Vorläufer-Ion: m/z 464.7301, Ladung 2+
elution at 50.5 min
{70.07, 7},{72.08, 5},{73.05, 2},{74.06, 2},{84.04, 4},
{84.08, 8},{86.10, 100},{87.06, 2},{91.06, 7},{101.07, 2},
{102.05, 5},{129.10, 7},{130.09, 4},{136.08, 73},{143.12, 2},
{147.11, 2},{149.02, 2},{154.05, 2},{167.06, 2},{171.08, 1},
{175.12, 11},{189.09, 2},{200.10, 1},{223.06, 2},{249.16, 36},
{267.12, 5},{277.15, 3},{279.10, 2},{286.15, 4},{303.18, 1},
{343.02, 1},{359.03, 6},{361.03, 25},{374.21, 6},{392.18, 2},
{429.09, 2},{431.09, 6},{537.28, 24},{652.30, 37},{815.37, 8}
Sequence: LYDYAQR
Confidence: 0.99
Other candidates: none
PTMs: none
Formula: C42H61N11O13
Monoisotopic mass: 927.4450 Da
Share of listed intensity explained: 74%
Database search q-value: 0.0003
Protein match: Diaminopimelate decarboxylase (lysA, A0AAE7P636)
Taxon: Helicobacter pylori
Order not fixed by the main ion series: none
Assignments:
imm. Q-NH3	84.04
imm. L/I	86.10
imm. Q	101.07
imm. Y	136.08
y1+	175.12
int. AQ	200.10
a2+	249.16
b2+	277.15
int. YD	279.10
y2-NH3+	286.15
y2+	303.18
y3+	374.21
b3+	392.18
y4+	537.28
y5+	652.30
y6+	815.37

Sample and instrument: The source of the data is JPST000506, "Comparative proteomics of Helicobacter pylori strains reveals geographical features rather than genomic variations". Sample conditions: organism: Helicobacter pylori. The protein sample was treated with trypsin for digestion.